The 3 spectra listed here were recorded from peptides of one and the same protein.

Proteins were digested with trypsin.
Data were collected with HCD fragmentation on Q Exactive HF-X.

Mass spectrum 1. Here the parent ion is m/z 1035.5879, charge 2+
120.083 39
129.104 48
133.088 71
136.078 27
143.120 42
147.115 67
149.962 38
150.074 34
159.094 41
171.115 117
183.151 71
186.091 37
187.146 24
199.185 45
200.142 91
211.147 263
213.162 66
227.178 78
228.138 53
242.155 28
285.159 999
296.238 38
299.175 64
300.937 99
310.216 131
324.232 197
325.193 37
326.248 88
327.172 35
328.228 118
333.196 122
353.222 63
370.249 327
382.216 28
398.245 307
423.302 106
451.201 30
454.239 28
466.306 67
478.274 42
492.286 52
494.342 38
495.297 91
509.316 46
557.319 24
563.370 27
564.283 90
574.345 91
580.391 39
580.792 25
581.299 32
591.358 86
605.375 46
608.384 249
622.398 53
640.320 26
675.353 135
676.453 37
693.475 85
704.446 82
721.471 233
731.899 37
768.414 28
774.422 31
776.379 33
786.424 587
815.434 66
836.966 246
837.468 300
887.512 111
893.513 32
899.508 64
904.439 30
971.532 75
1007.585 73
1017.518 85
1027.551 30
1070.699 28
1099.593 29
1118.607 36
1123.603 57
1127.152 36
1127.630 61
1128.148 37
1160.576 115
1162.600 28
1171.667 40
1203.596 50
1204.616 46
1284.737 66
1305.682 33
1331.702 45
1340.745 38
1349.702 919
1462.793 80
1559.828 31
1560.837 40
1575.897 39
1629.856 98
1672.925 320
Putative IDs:
- VANLPLIPESHIPDQLWK, almost certain
Annotation:
147.115,y1
333.196,y2
574.345,y4
786.424,y6
899.508,y7
1123.603,y9
1349.702,y11
675.353,y11(2+)
1462.793,y12
731.899,y12(2+)
1672.925,y14
836.966,y14(2+)
893.513,y15(2+)
171.115,b2
285.159,b3
398.245,b4
495.297,b5
608.384,b6
721.471,b7
1171.667,b11
1284.737,b12
129.104,y1-H2O
557.319,y4-NH3
768.414,y6-H2O
1331.702,y11-H2O
478.274,b5-NH3
591.358,b6-NH3
704.446,b7-NH3
143.120,a2
370.249,a4
580.391,a6
693.475,a7
183.151,int. LP-CO
186.091,int. AN
199.185,int. LI-CO
200.142,int. NL-CO
211.147,int. LP
227.178,int. LI
228.138,int. NL
242.155,int. QL
299.175,int. ANL
324.232,int. LPL
325.193,int. NLP
451.201,int. PESH
454.239,int. IPDQ
564.283,int. PESHI
640.320,int. PDQLW
159.094,immonium W
837.468,y14(2+) M+1

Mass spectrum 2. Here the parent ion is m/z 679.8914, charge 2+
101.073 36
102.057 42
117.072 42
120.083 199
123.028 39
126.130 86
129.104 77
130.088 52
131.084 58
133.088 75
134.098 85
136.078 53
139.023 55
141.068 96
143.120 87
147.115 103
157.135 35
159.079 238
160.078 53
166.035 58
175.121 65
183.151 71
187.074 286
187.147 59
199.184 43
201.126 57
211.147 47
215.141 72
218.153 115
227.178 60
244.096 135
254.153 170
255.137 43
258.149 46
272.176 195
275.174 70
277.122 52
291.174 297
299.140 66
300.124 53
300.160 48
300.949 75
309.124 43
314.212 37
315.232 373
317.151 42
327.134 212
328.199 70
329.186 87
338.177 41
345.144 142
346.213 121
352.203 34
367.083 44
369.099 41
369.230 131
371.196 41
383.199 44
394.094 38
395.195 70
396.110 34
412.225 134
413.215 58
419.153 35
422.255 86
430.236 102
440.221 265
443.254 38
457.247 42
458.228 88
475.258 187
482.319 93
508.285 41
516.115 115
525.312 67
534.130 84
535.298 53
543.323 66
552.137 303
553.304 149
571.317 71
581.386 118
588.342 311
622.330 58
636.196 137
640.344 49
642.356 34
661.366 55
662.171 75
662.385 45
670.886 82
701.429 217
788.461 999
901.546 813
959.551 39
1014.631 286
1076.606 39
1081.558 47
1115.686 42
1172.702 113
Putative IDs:
- GEGTLLSILEQAK, almost certain
Annotation:
147.115,y1
218.153,y2
346.213,y3
475.258,y4
588.342,y5
701.429,y6
788.461,y7
901.546,y8
1014.631,y9
1115.686,y10
1172.702,y11
187.074,b2
244.096,b3
345.144,b4
458.228,b5
571.317,b6
129.104,y1-H2O
130.088,y1-NH3
201.126,y2-NH3
329.186,y3-NH3
457.247,y4-H2O
327.134,b4-H2O
440.221,b5-H2O
553.304,b6-H2O
640.344,b7-H2O
159.079,a2
317.151,a4
430.236,a5
543.323,a6
670.886,precursor-H2O(2+)
187.147,int. TL-CO
199.184,int. LL-CO
215.141,int. TL
227.178,int. LL
314.212,int. LLS
371.196,int. LEQ
443.254,int. SILE
101.073,immonium Q
102.057,immonium E

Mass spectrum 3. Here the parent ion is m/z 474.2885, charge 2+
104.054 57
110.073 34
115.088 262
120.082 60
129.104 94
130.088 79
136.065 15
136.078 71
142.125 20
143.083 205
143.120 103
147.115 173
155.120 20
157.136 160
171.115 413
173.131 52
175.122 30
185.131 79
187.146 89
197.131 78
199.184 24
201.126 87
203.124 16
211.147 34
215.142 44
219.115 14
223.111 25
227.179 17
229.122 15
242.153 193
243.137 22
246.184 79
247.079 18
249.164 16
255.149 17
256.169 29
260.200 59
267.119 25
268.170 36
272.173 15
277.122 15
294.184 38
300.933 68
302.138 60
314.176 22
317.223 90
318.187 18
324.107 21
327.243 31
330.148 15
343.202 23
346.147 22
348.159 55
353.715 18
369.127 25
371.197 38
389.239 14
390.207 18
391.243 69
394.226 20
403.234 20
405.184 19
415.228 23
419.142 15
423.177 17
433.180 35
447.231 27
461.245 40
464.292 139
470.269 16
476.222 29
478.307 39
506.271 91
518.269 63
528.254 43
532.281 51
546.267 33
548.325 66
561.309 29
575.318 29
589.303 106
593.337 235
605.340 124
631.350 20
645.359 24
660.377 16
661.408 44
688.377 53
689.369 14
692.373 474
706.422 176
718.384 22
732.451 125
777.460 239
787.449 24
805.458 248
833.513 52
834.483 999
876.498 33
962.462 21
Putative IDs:
- IGAIEFAVK, almost certain
Annotation:
147.115,y1
246.184,y2
317.223,y3
464.292,y4
593.337,y5
706.422,y6
353.715,y6(2+)
777.460,y7
834.483,y8
171.115,b2
242.153,b3
631.350,b6
129.104,y1-H2O
130.088,y1-NH3
143.120,a2
157.136,int. AI-CO
185.131,int. AI
215.142,int. IE-CO
219.115,int. FA
243.137,int. IE
277.122,int. EF
314.176,int. AIE
318.187,int. FAV
330.148,int. EFA-H2O
348.159,int. EFA
371.197,int. GAIE
390.207,int. IEF
447.231,int. EFAV
461.245,int. AIEF
120.082,immonium F
Likely also present: AALSVDMLK [z=2] - b2 143.083, b3 256.169, y2 260.200, b4 343.202, y3 391.243, y4 506.271, y5 605.340, y6 692.373, y7 805.458, y8 876.498

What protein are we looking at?
Putative pyruvate, phosphate dikinase regulatory protein (RAK27_04905, A0AAW9K6T9, Carnobacterium maltaromaticum).

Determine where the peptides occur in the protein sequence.
GEGTLLSILEQAK (46-58), IGAIEFAVK (125-133), VANLPLIPESHIPDQLWK (172-189).

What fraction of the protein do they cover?
40 of 276 residues covered (14%).